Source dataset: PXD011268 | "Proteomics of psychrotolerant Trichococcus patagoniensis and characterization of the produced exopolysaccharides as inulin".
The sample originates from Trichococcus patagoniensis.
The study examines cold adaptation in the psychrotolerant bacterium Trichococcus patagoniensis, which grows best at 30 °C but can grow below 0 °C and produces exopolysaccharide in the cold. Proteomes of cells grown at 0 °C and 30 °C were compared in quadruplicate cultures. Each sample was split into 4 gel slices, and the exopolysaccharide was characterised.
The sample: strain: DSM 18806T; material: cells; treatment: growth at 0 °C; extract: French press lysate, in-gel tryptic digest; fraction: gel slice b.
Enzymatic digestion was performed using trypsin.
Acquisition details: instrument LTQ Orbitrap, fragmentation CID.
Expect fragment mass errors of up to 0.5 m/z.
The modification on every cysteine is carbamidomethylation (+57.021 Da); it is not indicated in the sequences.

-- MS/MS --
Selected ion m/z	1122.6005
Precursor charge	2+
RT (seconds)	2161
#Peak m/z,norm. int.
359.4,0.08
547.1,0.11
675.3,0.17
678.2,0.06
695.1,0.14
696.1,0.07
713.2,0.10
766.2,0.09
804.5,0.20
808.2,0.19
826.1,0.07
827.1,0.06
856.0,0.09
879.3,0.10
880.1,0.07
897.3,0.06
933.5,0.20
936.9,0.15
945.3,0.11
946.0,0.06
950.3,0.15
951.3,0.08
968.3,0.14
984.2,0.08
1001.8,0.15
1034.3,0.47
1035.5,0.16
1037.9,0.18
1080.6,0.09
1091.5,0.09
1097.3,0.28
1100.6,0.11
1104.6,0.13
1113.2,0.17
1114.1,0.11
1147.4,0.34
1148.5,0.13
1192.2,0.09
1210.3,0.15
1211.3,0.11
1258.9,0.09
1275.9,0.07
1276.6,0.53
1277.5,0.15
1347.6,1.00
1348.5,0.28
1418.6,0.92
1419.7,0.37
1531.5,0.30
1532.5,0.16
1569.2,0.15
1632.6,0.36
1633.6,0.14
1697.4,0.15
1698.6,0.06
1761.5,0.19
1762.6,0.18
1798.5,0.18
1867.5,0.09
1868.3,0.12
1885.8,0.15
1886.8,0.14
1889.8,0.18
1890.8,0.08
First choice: LGAIQETLAAEITEEKTSPSR
Estimated probability: 0.99
Not ruled out: n/a
Matched intensity: 76%; Cleavages seen: 14 of 20; Neutral mass: 2243.186 Da; Residues the ladder does not order: L1-A3, T13-E15, P19-R21
Marked peaks:
547.1 → y5
675.3 → y6
695.1 → b7-18
713.2 → b7
766.2 → y14(2+)
808.2 → b8-18
826.1 → b8
879.3 → b9-18
880.1 → b9-18 13C
897.3 → b9
945.3 → y17(2+)
950.3 → b10-18
951.3 → b10-18 13C
968.3 → b10
1001.8 → y18(2+)
1034.3 → y9
1097.3 → b11
1113.2 → prec-18(2+)
1147.4 → y10
1148.5 → y10 13C
1210.3 → b12
1211.3 → b12 13C
1276.6 → y11
1277.5 → y11 13C
1347.6 → y12
1348.5 → y12 13C
1418.6 → y13
1419.7 → y13 13C
1531.5 → y14
1532.5 → y14 13C
1632.6 → y15
1633.6 → y15 13C
1761.5 → y16
1762.6 → y16 13C
1798.5 → b17
1885.8 → b18
1886.8 → b18 13C
1889.8 → y17
1890.8 → y17 13C